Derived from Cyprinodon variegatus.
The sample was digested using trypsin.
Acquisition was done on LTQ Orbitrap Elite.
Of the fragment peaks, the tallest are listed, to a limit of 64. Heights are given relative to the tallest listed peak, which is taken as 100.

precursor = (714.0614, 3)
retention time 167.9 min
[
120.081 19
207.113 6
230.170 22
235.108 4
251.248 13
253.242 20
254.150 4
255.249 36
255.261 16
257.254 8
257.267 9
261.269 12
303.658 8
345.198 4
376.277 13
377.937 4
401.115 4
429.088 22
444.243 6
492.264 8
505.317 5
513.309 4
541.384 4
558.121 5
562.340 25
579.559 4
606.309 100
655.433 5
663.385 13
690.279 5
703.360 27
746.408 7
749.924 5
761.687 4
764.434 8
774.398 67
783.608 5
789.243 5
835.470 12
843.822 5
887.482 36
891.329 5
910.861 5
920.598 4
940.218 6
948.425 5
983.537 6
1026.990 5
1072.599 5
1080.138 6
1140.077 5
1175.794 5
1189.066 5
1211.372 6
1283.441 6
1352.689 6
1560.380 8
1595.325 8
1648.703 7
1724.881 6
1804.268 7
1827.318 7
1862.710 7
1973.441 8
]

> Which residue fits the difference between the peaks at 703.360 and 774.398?
Measured gap 71.038 versus residue mass 71.037: a match to alanine (A).

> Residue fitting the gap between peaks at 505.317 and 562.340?
The spacing comes out at 57.023. That corresponds to glycine (G), residue mass 57.021.

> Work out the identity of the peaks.
y1+: 376.277
y2+: 505.317
y3+: 562.340
y4+: 663.385
y5+: 764.434
y6+: 835.470
b1+: 345.198
b2+: 492.264
b3+: 606.309
b4+: 703.360
b5+: 774.398
b6+: 887.482
b7-NH3+: 983.537
internal-SF-CO: 207.113
internal-SF: 235.108
immonium F: 120.081
intact tag: 230.170

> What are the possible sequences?
1. (tmt)-DFNPALLASFATTGEK(tmt) [0.99]

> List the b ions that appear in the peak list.
b1, b2, b3, b4, b5 and b6.

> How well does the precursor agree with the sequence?
The calculated m/z is 714.0612, so the error is +0.3 ppm.

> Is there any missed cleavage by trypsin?
The peptide contains none.